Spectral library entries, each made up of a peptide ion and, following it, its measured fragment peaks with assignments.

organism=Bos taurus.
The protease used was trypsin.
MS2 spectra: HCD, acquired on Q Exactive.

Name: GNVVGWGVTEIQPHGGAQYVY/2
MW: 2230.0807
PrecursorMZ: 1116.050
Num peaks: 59
172.072 43 b2+
175.118 22
216.098 12
226.120 17
229.119 12
244.164 13
263.135 16
271.139 93 b3+
290.145 21
303.963 27
304.005 37
315.170 13
361.183 19
370.209 25 b4+
382.207 22
392.181 31
410.205 16 b5-NH3+
463.220 14
568.284 30
585.308 23 a6+
596.288 38 b6-NH3+
613.310 28 b6+
628.343 95
653.308 31 b7-NH3+
660.298 19
759.368 30
760.362 19
791.394 28
852.422 15 b9-H2O+
873.433 17
894.411 21 y8+
991.468 100 y9+
1039.460 19
1107.518 19 prec-NH3++
1190.548 19
1197.574 23
1232.600 20 y11+
1254.583 59
1255.603 28
1277.620 20
1282.615 20
1339.616 22
1341.603 73
1361.642 19 y12+
1362.666 23
1390.685 30
1440.727 20
1444.188 16
1454.683 86
1462.677 46 y13+
1463.693 51 y13+ M+1
1554.798 20
1561.746 20 y14+
1618.776 47 y15+
1619.783 56 y15+ M+1
1654.807 20
1861.878 27 y17+
1862.882 49 y17+ M+1
2038.041 16
ID confidence: 98%

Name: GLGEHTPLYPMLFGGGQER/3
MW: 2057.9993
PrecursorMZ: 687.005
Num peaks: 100
147.077 8
147.113 16
159.091 15
171.149 9
171.846 8
175.119 52 y1+
187.144 26
199.107 8
199.180 29
201.105 14
201.123 9
215.138 13
216.097 14
219.148 8
226.119 8
227.102 7
227.175 23
229.101 19
233.165 7
243.135 7
247.144 8
284.138 10
286.146 8 y2-H2O+
303.989 26
318.144 9
342.185 8 internal PML
357.179 9 b4+
373.219 80
375.681 8 y7++
385.189 7
387.198 18
389.182 8
444.190 10
458.199 9
472.288 43
486.235 9
497.241 26
513.245 12
514.226 9
519.271 8
533.268 19 b10++
543.217 15
546.267 36 y5+
561.230 13
573.277 10
585.373 66
595.284 13 b6+
599.288 7
603.284 87 y6+
615.330 8
627.324 12
631.306 11
640.413 8
643.322 23
646.327 8 b12-H2O++
652.322 8
653.300 8
656.308 18
669.345 30
670.331 100
674.316 20 b7-H2O+
689.563 8
698.457 86
737.373 12
750.354 76 y7+
779.858 9
787.404 11 b8-H2O+
788.388 9
791.518 31
797.406 9
797.892 7
805.411 10 b8+
811.384 8
811.540 87
833.410 7
835.426 7
858.443 9
863.436 42 y8+
870.927 12
872.421 9
882.583 38
900.485 7
906.453 17
914.446 9
919.582 10
923.464 11
924.438 9
950.473 14 b9-H2O+
968.483 42 b9+
981.506 7
993.486 10
994.478 15 y9+
1034.607 11
1043.547 7
1045.632 8
1091.546 11 y10+
1092.544 16
1147.679 19
1157.640 7
1196.581 22 b11+
ID confidence: 99%

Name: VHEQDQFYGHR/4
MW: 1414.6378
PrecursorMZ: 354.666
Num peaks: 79
147.113 14
152.056 16
156.594 6 y2++
158.092 12 y1-NH3+
166.062 6
173.129 6
175.119 44 y1+
191.897 4
193.110 5
197.128 33
199.561 6
204.134 10
216.881 44
220.108 6
222.122 6
231.113 7
236.127 5
237.135 26 b2+
240.135 10
244.136 10
251.623 7
258.120 8 y4-NH3++
258.147 6
266.635 21 y4++
266.999 8
268.978 18
274.147 12
274.187 16
274.645 6
283.146 7
284.105 6
285.010 100
286.152 8
294.147 7
301.131 11
303.977 14
304.014 6
304.161 42
310.112 8
312.178 10 y2+
315.845 6
323.244 5
323.681 9
335.120 6
349.168 7
351.168 14
366.177 12 b3+
369.201 53 y3+
373.079 9
381.221 11
383.205 7
393.207 10
393.707 12
394.168 7
395.195 6
395.686 13 y6-NH3++
398.248 7
403.181 9
407.232 12
410.723 7
422.188 6
432.247 7
435.202 66
435.265 8
450.212 8
476.224 9 b4-H2O+
480.208 9
480.739 7
498.221 17
509.284 9
532.261 30 y4+
548.286 9
588.310 7
589.308 12
595.315 8
611.306 14
638.323 8
658.265 6
1213.761 6
ID confidence: 99%